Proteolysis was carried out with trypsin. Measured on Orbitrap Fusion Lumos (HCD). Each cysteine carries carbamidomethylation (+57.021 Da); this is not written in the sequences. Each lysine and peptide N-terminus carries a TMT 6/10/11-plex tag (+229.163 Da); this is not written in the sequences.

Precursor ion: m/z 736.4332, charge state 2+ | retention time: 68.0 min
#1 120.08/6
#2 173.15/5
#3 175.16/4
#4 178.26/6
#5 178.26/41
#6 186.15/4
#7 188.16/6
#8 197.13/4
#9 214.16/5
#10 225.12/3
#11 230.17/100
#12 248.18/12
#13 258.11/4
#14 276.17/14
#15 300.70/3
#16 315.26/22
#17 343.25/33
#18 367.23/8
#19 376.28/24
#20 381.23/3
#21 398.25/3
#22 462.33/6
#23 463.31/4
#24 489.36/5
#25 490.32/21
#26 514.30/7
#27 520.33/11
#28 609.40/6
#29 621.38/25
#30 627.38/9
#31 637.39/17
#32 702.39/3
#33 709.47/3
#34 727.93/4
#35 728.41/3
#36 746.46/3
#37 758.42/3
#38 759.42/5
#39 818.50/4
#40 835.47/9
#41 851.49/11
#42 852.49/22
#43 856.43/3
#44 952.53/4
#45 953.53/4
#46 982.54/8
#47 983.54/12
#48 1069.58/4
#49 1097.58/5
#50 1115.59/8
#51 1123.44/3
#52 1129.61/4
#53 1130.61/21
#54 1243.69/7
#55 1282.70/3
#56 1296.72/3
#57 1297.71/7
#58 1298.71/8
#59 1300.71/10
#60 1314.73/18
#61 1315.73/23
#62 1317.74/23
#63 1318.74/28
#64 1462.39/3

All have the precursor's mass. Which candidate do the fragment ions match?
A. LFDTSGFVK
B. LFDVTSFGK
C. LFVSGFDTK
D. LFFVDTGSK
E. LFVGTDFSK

D, that is, LFFVDTGSK.

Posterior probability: 99%
Marked peaks:
ion	m/z
y1	376.28
y2	463.31
y3	520.33
y4	621.38
y6	835.47
y7	982.54
y8	1129.61
b1	343.25
b2	490.32
b3	637.39
b5	851.49
b6	952.53
a1	315.26
a2	462.33
a3	609.40
parent-NH3^2	727.93
immonium F	120.08
tag ion	230.17
b6 iso1	953.53